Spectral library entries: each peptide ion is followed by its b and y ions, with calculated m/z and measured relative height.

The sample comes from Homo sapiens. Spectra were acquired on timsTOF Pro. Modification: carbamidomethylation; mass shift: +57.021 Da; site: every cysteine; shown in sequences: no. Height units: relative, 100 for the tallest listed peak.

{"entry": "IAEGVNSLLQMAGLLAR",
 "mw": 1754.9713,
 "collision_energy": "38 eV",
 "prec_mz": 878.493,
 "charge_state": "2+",
 "peaks": [[1442.815, 32, "y14"], [1286.725, 27, "y12"], [1172.682, 6, "y11"], [1156.603, 30, "b11"], [1085.650, 49, "y10"], [1025.563, 37, "b10"], [972.566, 31, "y9"], [897.504, 35, "b9"], [859.482, 45, "y8"], [784.420, 46, "b8"], [731.423, 85, "y7"], [671.336, 59, "b7"], [600.383, 40, "y6"], [584.304, 45, "b6"], [529.346, 100, "y5"], [472.324, 68, "y4"], [470.261, 78, "b5"], [371.193, 35, "b4"], [359.240, 49, "y3"], [246.156, 90, "y2"]]}

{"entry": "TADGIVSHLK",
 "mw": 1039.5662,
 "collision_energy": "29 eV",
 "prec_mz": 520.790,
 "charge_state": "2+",
 "peaks": [[939.526, 17, "y9"], [894.468, 3, "b9"], [868.489, 100, "y8"], [781.384, 5, "b8"], [753.462, 65, "y7"], [696.440, 18, "y6"], [644.325, 4, "b7"], [583.356, 15, "y5"], [557.293, 2, "b6"], [484.288, 44, "y4"], [458.225, 12, "b5"], [397.256, 20, "y3"], [345.140, 14, "b4"], [288.119, 9, "b3"], [260.197, 5, "y2"]]}

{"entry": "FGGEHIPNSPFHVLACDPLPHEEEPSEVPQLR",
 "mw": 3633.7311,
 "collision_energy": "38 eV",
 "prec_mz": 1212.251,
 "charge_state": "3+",
 "peaks": [[1497.724, 77, "y26²⁺"], [1054.553, 28, "y9"], [878.947, 61, "y15²⁺"], [773.878, 91, "y13²⁺"], [641.304, 100, "b6"], [612.383, 76, "y5"]]}